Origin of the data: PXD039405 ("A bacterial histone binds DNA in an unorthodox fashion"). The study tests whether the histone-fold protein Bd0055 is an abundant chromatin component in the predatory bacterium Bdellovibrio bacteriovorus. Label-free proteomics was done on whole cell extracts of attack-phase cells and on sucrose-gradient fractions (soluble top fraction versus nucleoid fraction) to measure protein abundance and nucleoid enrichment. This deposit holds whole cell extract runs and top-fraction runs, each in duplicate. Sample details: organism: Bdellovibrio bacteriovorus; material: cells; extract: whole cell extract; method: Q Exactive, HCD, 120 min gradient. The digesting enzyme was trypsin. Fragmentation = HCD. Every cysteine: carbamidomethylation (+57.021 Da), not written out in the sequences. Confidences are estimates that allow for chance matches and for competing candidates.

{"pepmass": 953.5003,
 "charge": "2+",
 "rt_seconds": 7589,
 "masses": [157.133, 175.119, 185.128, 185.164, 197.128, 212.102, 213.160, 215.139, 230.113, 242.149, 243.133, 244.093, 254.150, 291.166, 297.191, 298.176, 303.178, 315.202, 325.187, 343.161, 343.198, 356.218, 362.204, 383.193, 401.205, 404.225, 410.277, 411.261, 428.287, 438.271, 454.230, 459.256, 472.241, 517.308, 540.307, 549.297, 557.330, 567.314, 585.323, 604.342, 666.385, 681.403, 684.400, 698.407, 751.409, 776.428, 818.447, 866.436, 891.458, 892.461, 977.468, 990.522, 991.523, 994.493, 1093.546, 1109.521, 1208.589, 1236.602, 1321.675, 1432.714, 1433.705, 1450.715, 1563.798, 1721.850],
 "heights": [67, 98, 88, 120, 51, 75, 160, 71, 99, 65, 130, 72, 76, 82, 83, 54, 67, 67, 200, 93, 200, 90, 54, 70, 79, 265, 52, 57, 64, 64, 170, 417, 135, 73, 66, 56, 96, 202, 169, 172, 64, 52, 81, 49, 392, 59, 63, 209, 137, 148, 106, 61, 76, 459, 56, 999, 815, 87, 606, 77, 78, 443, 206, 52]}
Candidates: {"IAGTLELVDQDFSITQR": 0.99}
Modifications: none
Calculated mass: 1904.9844 Da
Precursor error: +0.9 ppm
Matched intensity: 76%
Backbone bonds with an ion: 15 of 16
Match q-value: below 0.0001
Protein: Amino acid dehydrogenase (B9G79_16730, A0A1Z3NCE3)
Organism: Bdellovibrio bacteriovorus
Precursor neutral mass: 1904.986 Da
Order taken from the database: I1-A2
Interpreted peaks: 157.133 a2, 175.119 y1, 185.128 b2, 185.164 internal-LV-CO, 197.128 internal-TL-H2O, 212.102 internal-TQ-H2O, 213.160 internal-LV, 215.139 internal-TL, 230.113 internal-TQ, 242.149 b3, 243.133 internal-LE, 244.093 internal-DQ, 303.178 y2, 315.202 a4, 325.187 b4-H2O, 343.161 internal-VDQ, 343.198 b4, 356.218 internal-LEL, 401.205 internal-GTLE, 404.225 y3, 438.271 b5-H2O, 517.308 y4, 557.330 a6, 567.314 b6-H2O, 585.323 b6, 604.342 y5, 698.407 b7, 751.409 y6, 866.436 y7, 977.468 y8-NH3, 994.493 y8, 1109.521 y9, 1208.589 y10, 1321.675 y11, 1432.714 y12-H2O, 1433.705 y12-H2O 13C, 1450.715 y12, 1563.798 y13